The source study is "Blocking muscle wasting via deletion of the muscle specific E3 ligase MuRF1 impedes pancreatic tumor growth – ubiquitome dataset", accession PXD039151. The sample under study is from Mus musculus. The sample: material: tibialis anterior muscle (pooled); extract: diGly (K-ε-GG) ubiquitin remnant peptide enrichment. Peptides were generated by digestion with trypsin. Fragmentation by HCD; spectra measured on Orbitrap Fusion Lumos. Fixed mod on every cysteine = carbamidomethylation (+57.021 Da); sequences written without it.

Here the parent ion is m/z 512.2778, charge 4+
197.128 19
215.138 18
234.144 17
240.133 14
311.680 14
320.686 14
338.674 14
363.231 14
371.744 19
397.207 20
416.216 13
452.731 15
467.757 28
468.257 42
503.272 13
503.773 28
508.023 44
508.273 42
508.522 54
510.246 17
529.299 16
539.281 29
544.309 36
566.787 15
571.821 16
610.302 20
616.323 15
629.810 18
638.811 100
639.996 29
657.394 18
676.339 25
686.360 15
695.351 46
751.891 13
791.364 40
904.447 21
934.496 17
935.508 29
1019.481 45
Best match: KASEKLLGSIDIDHTQYK [99%]
Mods: none; Molecular formula: C90H148N24O30; Monoisotopic mass: 2045.0793 Da; Matched intensity: 71%; Bond coverage: 13 of 17; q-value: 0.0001; Observed mass: 2045.082 Da
Assignments: y11^2 at 638.811, precursor-NH3^4+2i at 508.522, y12^2 at 695.351, y8 at 1019.481, precursor-NH3^4 at 508.023, precursor-NH3^4+i at 508.273, y6 at 791.364, b5 at 544.309, y4 at 539.281, y17^3 at 639.996, y5 at 676.339, y7 at 904.447, y10^2 at 610.302, b6 at 657.394, y11-H2O^2 at 629.810, y8^2 at 510.246, b11^2 at 571.821, y7^2 at 452.731, y12-H2O^2 at 686.360, y9^2 at 566.787, y16^3 at 616.323, b6-NH3^2 at 320.686, y5^2 at 338.674, b14^3 at 503.272, b4 at 416.216, y13^2 at 751.891